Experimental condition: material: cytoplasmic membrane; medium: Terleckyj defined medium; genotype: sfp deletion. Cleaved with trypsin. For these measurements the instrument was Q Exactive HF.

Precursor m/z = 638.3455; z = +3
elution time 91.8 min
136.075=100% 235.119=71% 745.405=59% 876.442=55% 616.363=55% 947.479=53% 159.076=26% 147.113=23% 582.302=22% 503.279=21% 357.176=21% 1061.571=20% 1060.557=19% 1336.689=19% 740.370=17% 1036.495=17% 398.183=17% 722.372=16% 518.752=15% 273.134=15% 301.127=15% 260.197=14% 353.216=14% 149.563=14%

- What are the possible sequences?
  TGIAPHYILAMELDQLK 99%

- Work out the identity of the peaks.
  136.075: immonium Y
147.113: y1
159.076: b2
235.119: internal PH
260.197: y2
273.134: internal HY-CO
301.127: internal HY
357.176: internal LDQ
398.183: internal PHY
503.279: y4
616.363: y5
740.370: b7
745.405: y6
876.442: y7
947.479: y8
1060.557: y9

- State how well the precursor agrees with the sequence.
  Compared with the calculated m/z (638.3449), the error amounts to +1.0 ppm.

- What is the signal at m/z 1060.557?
  The peak at m/z 1060.557 is assigned to y9, which represents the last 9 residues (LAMELDQLK), charge 1+.